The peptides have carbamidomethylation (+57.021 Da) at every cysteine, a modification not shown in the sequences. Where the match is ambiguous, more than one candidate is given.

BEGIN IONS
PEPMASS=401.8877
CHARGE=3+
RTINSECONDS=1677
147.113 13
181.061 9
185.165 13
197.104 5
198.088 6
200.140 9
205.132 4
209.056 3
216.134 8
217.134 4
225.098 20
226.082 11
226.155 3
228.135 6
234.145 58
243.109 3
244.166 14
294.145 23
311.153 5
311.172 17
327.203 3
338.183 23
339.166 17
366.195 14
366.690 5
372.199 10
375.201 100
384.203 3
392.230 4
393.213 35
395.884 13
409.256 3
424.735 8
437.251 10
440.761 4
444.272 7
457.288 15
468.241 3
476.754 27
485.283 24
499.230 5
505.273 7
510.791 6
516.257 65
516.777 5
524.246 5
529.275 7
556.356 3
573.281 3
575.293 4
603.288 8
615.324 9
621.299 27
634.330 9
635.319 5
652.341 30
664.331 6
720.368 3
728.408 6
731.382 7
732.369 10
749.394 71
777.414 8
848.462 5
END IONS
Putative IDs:
- QNLVPFRDSK 99%
Formula: C53H86N16O16
Calculated monoisotopic mass: 1202.6408 Da
Precursor error: +0.4 ppm
Explained intensity: 65%
Protein match: Kinesin-like protein KIF20A (KIF20A, O95235)
Position in protein: 454-463
Explained peaks:
y1: 147.113
int(NL-CO): 200.140
y2-H2O: 216.134
b2-H2O: 225.098
b2-NH3: 226.082
int(NL): 228.135
y2: 234.145
b2: 243.109
int(NLV): 327.203
b3-H2O: 338.183
b3-NH3: 339.166
y6-H2O++: 366.195
y6-NH3++: 366.690
y6++: 375.201
parent-H2O+++: 395.884
y7++: 424.735
b4-H2O: 437.251
b8-H2O++: 476.754
y4: 505.273
int(PFRD): 516.257
b9++: 529.275
int(PFRDS): 603.288
y5-H2O: 634.330
y5-NH3: 635.319
y5: 652.341
y6-H2O: 731.382
y6-NH3: 732.369
y6: 749.394
y7: 848.462

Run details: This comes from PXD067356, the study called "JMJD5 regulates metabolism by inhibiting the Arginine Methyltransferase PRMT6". Species listed for the study: Homo sapiens and Mus musculus. Recorded for this sample: genotype: JMJD5 wild type. Peptides were produced with trypsin as the protease. Instrument: Orbitrap Fusion Lumos, HCD.